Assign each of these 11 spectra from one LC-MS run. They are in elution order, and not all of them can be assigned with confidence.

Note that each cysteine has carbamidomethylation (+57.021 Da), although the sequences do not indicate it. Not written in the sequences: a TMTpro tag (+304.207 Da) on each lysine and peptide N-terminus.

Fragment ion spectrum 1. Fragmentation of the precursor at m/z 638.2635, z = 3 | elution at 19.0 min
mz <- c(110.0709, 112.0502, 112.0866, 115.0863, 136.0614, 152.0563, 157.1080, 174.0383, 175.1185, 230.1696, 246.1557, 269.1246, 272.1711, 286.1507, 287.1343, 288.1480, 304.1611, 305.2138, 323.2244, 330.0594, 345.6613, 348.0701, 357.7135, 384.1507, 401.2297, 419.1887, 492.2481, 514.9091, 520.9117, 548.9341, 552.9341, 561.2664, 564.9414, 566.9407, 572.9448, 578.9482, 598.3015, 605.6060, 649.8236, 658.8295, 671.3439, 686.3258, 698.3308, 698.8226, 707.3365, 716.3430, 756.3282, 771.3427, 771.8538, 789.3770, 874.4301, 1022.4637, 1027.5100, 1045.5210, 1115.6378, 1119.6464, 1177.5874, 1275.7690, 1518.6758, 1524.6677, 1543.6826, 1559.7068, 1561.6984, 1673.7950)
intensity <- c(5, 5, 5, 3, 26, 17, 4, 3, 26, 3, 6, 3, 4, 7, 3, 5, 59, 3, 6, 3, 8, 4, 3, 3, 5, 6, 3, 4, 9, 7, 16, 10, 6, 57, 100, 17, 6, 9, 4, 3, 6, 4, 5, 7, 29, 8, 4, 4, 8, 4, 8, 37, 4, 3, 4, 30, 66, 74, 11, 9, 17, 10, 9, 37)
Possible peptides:
1. RS[Phospho]PSS[Phospho]EDDRDER (confidence 0.75)
2. RSPS[Phospho]S[Phospho]EDDRDER (confidence 0.15)
3. RS[Phospho]PS[Phospho]SEDDRDER (confidence 0.10)
Same sequence; the site is what is uncertain.
Organism: Mus musculus; Measured neutral mass: 1911.769 Da
Peak assignments (best match): 112.0866 imm. R-NH3 | 157.1080 y(1)-H2O | 175.1185 y(1) | 286.1507 y(2)-H2O | 287.1343 y(2)-NH3 | 288.1480 y(4)(2+) | 304.1611 y(2) | 305.2138 tag ion | 345.6613 y(5)(2+) | 357.7135 b(4)-H3PO4(2+) | 419.1887 y(3) | 605.6060 precursor-H3PO4(3+) | 756.3282 b(10)-H3PO4(2+)

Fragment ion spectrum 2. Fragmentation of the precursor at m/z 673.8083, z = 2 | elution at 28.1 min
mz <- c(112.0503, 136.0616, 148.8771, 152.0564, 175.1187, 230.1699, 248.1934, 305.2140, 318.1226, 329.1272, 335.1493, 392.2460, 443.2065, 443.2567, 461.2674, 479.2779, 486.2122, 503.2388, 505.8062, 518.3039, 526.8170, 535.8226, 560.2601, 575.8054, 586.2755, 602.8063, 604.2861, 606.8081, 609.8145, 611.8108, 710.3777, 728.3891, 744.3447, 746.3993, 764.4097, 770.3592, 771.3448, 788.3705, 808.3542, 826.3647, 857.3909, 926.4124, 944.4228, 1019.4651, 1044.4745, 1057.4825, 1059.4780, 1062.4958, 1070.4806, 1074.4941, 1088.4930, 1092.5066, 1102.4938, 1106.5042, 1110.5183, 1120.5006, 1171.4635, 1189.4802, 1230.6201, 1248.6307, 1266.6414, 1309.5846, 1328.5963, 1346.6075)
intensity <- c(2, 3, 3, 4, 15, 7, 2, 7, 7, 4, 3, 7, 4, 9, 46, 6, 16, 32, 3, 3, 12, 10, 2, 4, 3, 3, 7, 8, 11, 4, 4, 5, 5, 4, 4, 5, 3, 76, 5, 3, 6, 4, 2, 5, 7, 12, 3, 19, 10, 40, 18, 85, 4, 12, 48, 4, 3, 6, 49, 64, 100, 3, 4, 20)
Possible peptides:
1. SS[Phospho]PSTPACR (confidence 0.99)
Calculated monoisotopic mass: 1345.6022 Da; Organism: Mus musculus; Measured neutral mass: 1345.602 Da
Peak assignments: 175.1187 y(1) | 305.2140 tag ion | 318.1226 y(2)-NH3 | 329.1272 PAC internal | 335.1493 y(2) | 392.2460 b(1) | 461.2674 b(2)-H3PO4 | 486.2122 y(4)-NH3 | 503.2388 y(4) | 586.2755 y(5)-H2O | 604.2861 y(5) | 746.3993 b(5)-H3PO4 | 770.3592 y(7)-H2O | 771.3448 y(7)-NH3 | 788.3705 y(7) | 826.3647 b(5)-H2O | 857.3909 y(8)-H3PO4 | 1346.6075 precursor

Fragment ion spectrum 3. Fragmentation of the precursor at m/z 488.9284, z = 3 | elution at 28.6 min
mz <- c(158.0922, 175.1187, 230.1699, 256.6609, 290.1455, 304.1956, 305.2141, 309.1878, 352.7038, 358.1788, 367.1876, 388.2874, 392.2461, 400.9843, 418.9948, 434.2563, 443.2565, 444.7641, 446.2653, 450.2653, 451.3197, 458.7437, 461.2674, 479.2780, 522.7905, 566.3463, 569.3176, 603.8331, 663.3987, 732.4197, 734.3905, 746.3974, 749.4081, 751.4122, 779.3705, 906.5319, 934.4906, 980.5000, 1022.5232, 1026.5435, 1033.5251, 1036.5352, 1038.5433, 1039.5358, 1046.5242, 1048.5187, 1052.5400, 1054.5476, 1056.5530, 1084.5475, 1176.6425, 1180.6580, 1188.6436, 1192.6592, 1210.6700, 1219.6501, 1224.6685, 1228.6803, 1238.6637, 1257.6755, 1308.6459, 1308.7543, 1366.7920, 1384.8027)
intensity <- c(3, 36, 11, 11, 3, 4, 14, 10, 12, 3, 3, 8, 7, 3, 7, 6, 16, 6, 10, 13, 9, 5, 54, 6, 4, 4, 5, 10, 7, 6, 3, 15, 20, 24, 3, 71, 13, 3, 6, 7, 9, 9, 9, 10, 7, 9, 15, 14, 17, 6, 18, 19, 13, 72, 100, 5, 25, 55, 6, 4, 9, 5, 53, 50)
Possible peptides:
1. SRS[Phospho]PSDK (confidence 0.90)
Calculated monoisotopic mass: 1463.7631 Da; Organism: Mus musculus; Measured neutral mass: 1463.763 Da
Peak assignments: 305.2141 tag ion | 309.1878 b(3)-H3PO4(2+) | 358.1788 b(3)(2+) | 392.2461 b(1) | 451.3197 y(1) | 458.7437 b(6)-H3PO4(2+) | 566.3463 y(2) | 732.4197 y(4)-H2O

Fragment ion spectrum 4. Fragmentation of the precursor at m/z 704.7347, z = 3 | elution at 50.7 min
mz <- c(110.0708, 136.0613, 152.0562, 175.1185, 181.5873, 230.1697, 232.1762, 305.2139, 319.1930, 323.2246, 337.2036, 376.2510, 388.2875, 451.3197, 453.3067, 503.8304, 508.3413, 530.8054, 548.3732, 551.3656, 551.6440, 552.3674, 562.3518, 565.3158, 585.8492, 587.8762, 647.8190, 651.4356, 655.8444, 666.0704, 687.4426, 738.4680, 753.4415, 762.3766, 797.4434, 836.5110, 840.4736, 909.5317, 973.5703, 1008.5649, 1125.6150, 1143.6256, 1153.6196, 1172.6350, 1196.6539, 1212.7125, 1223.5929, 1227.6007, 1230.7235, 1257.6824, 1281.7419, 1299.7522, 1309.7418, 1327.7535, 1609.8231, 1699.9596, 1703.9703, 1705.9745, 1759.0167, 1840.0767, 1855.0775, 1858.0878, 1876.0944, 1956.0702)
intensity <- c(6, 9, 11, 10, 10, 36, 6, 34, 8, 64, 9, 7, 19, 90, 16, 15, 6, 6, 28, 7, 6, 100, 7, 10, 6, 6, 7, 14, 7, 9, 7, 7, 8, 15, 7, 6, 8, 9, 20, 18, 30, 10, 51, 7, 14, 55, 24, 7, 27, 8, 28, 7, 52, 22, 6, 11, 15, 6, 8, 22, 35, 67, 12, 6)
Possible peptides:
1. KVS[Phospho]TPASSSQK (confidence 0.90)
2. KVST[Phospho]PASSSQK (confidence 0.10)
Same sequence; the site is what is uncertain.
Calculated monoisotopic mass: 2111.1809 Da; Organism: Mus musculus; Measured neutral mass: 2111.182 Da
Peak assignments (best match): 305.2139 tag ion | 451.3197 y(1) | 453.3067 b(3)-H3PO4(2+) | 503.8304 b(4)-H3PO4(2+) | 552.3674 b(5)-H3PO4(2+) | 562.3518 y(2)-NH3 | 587.8762 b(6)-H3PO4(2+) | 753.4415 y(4) | 840.4736 y(5) | 1008.5649 y(7)

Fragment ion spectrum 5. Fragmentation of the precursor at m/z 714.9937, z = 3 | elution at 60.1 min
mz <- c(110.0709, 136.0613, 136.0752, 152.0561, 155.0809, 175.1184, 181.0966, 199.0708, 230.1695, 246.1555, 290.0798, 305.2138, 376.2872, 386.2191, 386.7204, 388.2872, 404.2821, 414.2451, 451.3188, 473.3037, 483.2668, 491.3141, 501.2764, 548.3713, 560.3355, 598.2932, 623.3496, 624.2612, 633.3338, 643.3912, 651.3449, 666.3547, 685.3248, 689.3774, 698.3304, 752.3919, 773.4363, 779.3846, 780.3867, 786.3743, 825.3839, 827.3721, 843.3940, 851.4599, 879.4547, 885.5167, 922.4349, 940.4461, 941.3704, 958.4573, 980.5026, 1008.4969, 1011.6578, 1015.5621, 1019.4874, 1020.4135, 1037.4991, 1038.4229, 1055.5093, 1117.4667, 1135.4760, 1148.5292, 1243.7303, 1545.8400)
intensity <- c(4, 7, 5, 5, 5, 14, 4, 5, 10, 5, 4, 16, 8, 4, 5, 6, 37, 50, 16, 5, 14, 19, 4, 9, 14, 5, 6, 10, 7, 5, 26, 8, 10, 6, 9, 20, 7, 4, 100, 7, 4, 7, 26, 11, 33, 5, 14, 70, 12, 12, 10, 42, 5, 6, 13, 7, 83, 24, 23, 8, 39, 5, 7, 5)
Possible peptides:
1. VSCEVEPPGTSDS[Phospho]PAAR (confidence 0.95)
2. VSCEVEPPGTS[Phospho]DSPAAR (confidence 0.05)
Same sequence; the site is what is uncertain.
Calculated monoisotopic mass: 2141.9625 Da; Organism: Mus musculus; Measured neutral mass: 2141.959 Da
Peak assignments (best match): 155.0809 PG internal | 175.1184 y(1) | 246.1555 y(2) | 290.0798 CE internal | 305.2138 tag ion | 376.2872 a(1) | 404.2821 b(1) | 414.2451 y(4) | 473.3037 b(2)-H2O | 483.2668 y(5)-H3PO4 | 491.3141 b(2) | 598.2932 y(6)-H3PO4 | 623.3496 a(3) | 633.3338 b(3)-H2O | 651.3449 b(3) | 685.3248 y(7)-H3PO4 | 752.3919 a(4) | 780.3867 b(4) | 786.3743 y(8)-H3PO4 | 843.3940 y(9)-H3PO4 | 851.4599 a(5) | 879.4547 b(5) | 940.4461 y(10)-H3PO4 | 941.3704 y(9) | 980.5026 a(6) | 1008.4969 b(6) | 1020.4135 y(10)-H2O | 1037.4991 y(11)-H3PO4 | 1038.4229 y(10) | 1117.4667 y(11)-H2O | 1135.4760 y(11)

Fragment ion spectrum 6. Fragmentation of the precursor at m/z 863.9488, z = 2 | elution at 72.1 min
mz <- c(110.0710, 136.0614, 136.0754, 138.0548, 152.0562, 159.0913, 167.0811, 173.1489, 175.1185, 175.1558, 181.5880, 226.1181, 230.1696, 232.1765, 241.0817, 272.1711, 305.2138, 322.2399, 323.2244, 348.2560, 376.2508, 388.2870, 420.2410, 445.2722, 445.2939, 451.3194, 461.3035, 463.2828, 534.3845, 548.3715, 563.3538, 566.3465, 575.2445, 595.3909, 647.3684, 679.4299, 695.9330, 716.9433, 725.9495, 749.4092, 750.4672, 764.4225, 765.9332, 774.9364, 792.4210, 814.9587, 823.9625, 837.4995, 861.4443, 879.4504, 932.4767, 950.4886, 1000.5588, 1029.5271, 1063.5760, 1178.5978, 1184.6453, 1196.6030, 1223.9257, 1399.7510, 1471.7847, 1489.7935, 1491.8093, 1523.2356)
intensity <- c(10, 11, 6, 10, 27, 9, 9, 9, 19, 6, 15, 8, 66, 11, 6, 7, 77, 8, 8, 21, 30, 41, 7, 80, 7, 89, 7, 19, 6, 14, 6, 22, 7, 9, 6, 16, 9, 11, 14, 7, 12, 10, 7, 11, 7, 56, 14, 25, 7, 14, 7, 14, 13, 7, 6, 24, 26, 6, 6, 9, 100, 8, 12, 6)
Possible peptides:
1. AS[Phospho]PSYSALDK (confidence 0.85)
2. ASPS[Phospho]YSALDK (confidence 0.10)
Same sequence; the site is what is uncertain.
Calculated monoisotopic mass: 1725.8836 Da; Organism: Mus musculus; Measured neutral mass: 1725.883 Da
Peak assignments (best match): 136.0754 imm. Y | 305.2138 tag ion | 348.2560 a(1) | 376.2508 b(1) | 445.2722 b(2)-H3PO4 | 451.3194 y(1) | 566.3465 y(2) | 679.4299 y(3) | 750.4672 y(4) | 792.4210 b(5)-H3PO4 | 814.9587 precursor-H3PO4(2+) | 837.4995 y(5) | 879.4504 b(6)-H3PO4 | 950.4886 b(7)-H3PO4 | 1000.5588 y(6) | 1063.5760 b(8)-H3PO4 | 1178.5978 b(9)-H3PO4 | 1184.6453 y(8)

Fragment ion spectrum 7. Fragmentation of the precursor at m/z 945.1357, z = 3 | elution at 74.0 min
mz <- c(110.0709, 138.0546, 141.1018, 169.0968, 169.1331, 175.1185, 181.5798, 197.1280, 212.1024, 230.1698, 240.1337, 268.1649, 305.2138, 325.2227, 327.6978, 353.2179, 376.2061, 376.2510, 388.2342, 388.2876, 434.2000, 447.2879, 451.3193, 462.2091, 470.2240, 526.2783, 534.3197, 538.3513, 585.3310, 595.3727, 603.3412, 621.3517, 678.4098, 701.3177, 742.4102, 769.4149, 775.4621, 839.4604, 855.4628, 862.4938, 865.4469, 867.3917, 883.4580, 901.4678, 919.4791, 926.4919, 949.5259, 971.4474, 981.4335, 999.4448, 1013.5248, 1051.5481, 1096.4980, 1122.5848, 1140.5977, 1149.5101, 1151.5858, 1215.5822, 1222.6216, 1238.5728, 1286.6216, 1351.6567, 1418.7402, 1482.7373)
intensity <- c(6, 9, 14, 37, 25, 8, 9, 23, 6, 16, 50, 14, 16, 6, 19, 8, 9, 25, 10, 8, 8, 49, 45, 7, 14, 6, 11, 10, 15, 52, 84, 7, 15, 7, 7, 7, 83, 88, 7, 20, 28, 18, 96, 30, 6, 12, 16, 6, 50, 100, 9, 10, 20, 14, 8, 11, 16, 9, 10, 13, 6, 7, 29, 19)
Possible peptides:
1. AASS[Phospho]PSNPAALPVASDSSPM[Oxidation]GSK (confidence 0.98)
Calculated monoisotopic mass: 2832.3862 Da; Organism: Mus musculus; Measured neutral mass: 2832.385 Da
Peak assignments: 141.1018 PA-CO internal | 169.0968 PA internal | 169.1331 PV-CO internal | 197.1280 PV internal | 212.1024 NP internal | 240.1337 PAA internal | 268.1649 PVA internal | 305.2138 tag ion | 353.2179 PAAL internal | 376.2510 b(1) | 447.2879 b(2) | 451.3193 y(1) | 470.2240 PVASD internal | 534.3197 b(3) | 538.3513 y(2) | 595.3727 y(3) | 603.3412 b(4)-H3PO4 | 678.4098 y(4)-CH4SO | 701.3177 b(4) | 742.4102 y(4) | 775.4621 y(5)-CH4SO | 839.4604 y(5) | 862.4938 y(6)-CH4SO | 867.3917 b(6)-H2O | 901.4678 b(7)-H3PO4 | 926.4919 y(6) | 949.5259 y(7)-CH4SO | 971.4474 a(7) | 981.4335 b(7)-H2O | 999.4448 b(7) | 1013.5248 y(7) | 1096.4980 b(8) | 1140.5977 b(10)-H3PO4 | 1151.5858 y(9)-CH4SO | 1215.5822 y(9) | 1222.6216 y(10)-CH4SO | 1238.5728 b(10) | 1286.6216 y(10) | 1351.6567 b(11) | 1418.7402 y(12)-CH4SO | 1482.7373 y(12)

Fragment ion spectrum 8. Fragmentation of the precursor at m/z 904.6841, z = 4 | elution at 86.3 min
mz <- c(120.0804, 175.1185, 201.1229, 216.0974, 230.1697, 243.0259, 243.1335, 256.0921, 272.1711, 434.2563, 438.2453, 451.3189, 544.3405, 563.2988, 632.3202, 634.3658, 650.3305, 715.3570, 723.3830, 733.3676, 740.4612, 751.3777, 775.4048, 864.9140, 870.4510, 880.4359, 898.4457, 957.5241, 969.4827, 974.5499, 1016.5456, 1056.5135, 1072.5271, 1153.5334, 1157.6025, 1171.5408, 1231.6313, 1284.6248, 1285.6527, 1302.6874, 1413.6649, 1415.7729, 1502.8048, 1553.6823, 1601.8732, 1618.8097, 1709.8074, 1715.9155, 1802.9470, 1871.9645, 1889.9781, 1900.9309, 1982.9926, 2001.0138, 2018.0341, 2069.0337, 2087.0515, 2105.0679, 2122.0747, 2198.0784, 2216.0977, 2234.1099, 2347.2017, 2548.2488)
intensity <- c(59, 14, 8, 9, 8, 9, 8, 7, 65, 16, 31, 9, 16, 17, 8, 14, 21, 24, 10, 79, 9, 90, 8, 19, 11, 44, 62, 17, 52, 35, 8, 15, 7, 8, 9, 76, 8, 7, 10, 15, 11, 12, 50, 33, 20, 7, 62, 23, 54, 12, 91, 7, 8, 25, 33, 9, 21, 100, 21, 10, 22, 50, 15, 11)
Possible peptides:
1. EESTFASDLESQSSNVSIQAEPSRPVPS[Phospho]PR (confidence 0.99)
Calculated monoisotopic mass: 3614.7062 Da; Organism: Mus musculus; Measured neutral mass: 3614.707 Da
Peak assignments: 120.0804 imm. F | 175.1185 y(1) | 201.1229 SI internal | 216.0974 SQ internal | 243.1335 LE internal | 272.1711 y(2) | 434.2563 b(1) | 438.2453 y(4)-H3PO4 | 563.2988 b(2) | 632.3202 b(3)-H2O | 634.3658 y(6)-H3PO4 | 650.3305 b(3) | 723.3830 a(4) | 733.3676 b(4)-H2O | 751.3777 b(4) | 870.4510 a(5) | 880.4359 b(5)-H2O | 898.4457 b(5) | 969.4827 b(6) | 974.5499 y(9)-H3PO4 | 1056.5135 b(7) | 1072.5271 y(9) | 1153.5334 b(8)-H2O | 1171.5408 b(8) | 1284.6248 b(9) | 1302.6874 y(12)-H3PO4 | 1413.6649 b(10) | 1415.7729 y(13)-H3PO4 | 1502.8048 y(14)-H3PO4 | 1601.8732 y(15)-H3PO4 | 1715.9155 y(16)-H3PO4 | 1802.9470 y(17)-H3PO4 | 1889.9781 y(18)-H3PO4 | 1900.9309 y(17) | 2018.0341 y(19)-H3PO4 | 2105.0679 y(20)-H3PO4 | 2234.1099 y(21)-H3PO4 | 2347.2017 y(22)-H3PO4

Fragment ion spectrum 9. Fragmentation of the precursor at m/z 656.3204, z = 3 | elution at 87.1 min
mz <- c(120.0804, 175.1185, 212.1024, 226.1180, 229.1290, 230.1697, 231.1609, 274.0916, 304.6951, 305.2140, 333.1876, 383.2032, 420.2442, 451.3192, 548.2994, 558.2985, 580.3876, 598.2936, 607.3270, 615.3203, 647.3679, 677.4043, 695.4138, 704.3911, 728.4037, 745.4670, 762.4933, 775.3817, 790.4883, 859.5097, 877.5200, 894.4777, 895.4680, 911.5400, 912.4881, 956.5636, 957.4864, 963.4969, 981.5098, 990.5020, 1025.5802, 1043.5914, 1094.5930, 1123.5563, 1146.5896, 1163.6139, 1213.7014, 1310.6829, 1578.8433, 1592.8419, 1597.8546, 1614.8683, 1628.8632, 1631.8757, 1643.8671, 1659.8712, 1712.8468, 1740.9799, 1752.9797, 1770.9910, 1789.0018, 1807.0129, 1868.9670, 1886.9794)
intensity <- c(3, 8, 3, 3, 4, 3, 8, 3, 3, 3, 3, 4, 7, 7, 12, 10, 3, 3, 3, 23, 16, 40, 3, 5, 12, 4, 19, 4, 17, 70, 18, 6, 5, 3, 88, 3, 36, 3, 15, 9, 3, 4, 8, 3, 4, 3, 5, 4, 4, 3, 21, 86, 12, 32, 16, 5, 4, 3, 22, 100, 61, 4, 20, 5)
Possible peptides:
1. RFS[Phospho]LS[Phospho]PSLGPQASR (confidence 0.98)
Calculated monoisotopic mass: 1965.9399 Da; Organism: Mus musculus; Measured neutral mass: 1965.939 Da
Peak assignments: 120.0804 imm. F | 175.1185 y(1) | 231.1609 b(1)(2+) | 304.6951 b(2)(2+) | 305.2140 tag ion | 333.1876 y(3) | 558.2985 y(5) | 580.3876 a(2) | 598.2936 y(6)-NH3 | 615.3203 y(6) | 677.4043 b(3)-H3PO4 | 728.4037 y(7) | 775.3817 b(3) | 790.4883 b(4)-H3PO4 | 894.4777 y(9)-H2O | 895.4680 y(9)-NH3 | 912.4881 y(9) | 957.4864 b(5)-H3PO4 | 981.5098 y(10)-H3PO4 | 1094.5930 y(11)-H3PO4

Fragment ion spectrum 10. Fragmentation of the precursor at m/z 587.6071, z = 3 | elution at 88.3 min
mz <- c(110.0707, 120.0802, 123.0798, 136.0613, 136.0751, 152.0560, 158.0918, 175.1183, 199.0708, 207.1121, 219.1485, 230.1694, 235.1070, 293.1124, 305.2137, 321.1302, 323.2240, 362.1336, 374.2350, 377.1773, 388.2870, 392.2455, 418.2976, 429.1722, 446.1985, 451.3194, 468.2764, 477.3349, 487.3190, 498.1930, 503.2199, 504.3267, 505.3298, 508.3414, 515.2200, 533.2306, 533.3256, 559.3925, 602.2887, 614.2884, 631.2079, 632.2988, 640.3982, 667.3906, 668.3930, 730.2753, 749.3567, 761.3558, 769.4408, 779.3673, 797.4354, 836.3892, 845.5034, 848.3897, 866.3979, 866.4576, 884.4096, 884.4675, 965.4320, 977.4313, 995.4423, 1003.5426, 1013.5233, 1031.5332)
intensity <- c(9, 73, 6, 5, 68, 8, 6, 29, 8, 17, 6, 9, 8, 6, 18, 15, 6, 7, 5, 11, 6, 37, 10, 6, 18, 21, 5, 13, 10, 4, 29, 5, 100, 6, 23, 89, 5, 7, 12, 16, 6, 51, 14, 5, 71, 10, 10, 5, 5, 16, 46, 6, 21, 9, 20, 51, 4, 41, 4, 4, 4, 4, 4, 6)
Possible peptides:
1. SLYESFVSS[Phospho]SDR (confidence 0.85)
2. SLYESFVSSS[Phospho]DR (confidence 0.05)
Same sequence; the site is what is uncertain.
Calculated monoisotopic mass: 1759.7991 Da; Organism: Mus musculus; Measured neutral mass: 1759.799 Da
Peak assignments (best match): 120.0802 imm. F | 136.0751 imm. Y | 158.0918 y(1)-NH3 | 175.1183 y(1) | 207.1121 SF-CO internal | 235.1070 SF internal | 293.1124 YE internal | 305.2137 tag ion | 377.1773 y(3) | 392.2455 b(1) | 446.1985 y(4)-H3PO4 | 477.3349 a(2) | 487.3190 b(2)-H2O | 505.3298 b(2) | 533.2306 y(5)-H3PO4 | 631.2079 y(5) | 632.2988 y(6)-H3PO4 | 640.3982 a(3) | 668.3930 b(3) | 730.2753 y(6) | 769.4408 a(4) | 779.3673 y(7)-H3PO4 | 797.4354 b(4) | 866.3979 y(8)-H3PO4 | 866.4576 b(5)-H2O | 884.4675 b(5) | 995.4423 y(9)-H3PO4 | 1003.5426 a(6) | 1013.5233 b(6)-H2O | 1031.5332 b(6)

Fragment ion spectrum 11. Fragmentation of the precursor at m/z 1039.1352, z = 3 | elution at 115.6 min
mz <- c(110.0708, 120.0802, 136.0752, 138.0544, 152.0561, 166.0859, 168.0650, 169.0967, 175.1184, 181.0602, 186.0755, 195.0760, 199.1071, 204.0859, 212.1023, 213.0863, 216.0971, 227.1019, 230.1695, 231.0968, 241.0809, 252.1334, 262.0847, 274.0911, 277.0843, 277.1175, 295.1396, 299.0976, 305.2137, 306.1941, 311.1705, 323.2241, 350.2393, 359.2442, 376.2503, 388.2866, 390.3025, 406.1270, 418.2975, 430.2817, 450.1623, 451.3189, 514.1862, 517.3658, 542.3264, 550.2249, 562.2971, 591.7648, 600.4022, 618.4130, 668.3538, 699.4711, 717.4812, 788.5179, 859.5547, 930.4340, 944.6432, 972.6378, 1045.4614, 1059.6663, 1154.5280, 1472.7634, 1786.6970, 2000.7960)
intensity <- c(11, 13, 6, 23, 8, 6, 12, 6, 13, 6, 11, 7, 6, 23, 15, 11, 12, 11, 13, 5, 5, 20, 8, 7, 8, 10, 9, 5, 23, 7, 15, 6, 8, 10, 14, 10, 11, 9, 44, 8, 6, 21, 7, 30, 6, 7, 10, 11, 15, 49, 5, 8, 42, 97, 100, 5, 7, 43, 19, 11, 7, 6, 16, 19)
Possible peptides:
1. IVTVAAISQDSNPAT[Phospho]PNVS[Phospho]TNM[Oxidation]EEF (confidence 0.25)
2. IVTVAAISQDS[Phospho]NPAT[Phospho]PNVSTNM[Oxidation]EEF (confidence 0.25)
3. IVTVAAISQDSNPAT[Phospho]PNVST[Phospho]NM[Oxidation]EEF (confidence 0.15)
4. IVTVAAISQDS[Phospho]NPATPNVS[Phospho]TNM[Oxidation]EEF (confidence 0.10)
Same sequence; the site is what is uncertain.
Measured neutral mass: 3114.384 Da
Peak assignments (best match): 120.0802 imm. F | 166.0859 y(1) | 169.0967 PA internal | 212.1023 NP internal | 216.0971 SQ internal | 262.0847 NM[Oxidation] internal | 277.0843 M[Oxidation]E internal | 277.1175 y(2)-H2O | 305.2137 tag ion | 311.1705 PNV internal | 390.3025 a(1) | 406.1270 M[Oxidation]EE internal | 418.2975 b(1) | 517.3658 b(2) | 600.4022 b(3)-H2O | 618.4130 b(3) | 699.4711 b(4)-H2O | 717.4812 b(4) | 788.5179 b(5) | 859.5547 b(6) | 944.6432 a(7) | 972.6378 b(7) | 1059.6663 b(8)

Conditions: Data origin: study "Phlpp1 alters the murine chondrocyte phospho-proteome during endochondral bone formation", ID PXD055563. The sample was obtained from Mus musculus. The study asks whether the phosphatases Phlpp1 and Phlpp2 regulate endochondral ossification and how their loss changes chondrocyte signaling. Chondrocytes from wild type, Phlpp1-/-, Phlpp2-/- and Phlpp1/2 double knockout mice were profiled by TMTpro-multiplexed total and phospho-proteomics, alongside transcriptomics. Sample details: material: chondrocytes; extract: phosphopeptide enriched (Fe-NTA); fraction: 08. Cleaved with trypsin. Acquisition was done on Orbitrap Fusion Lumos.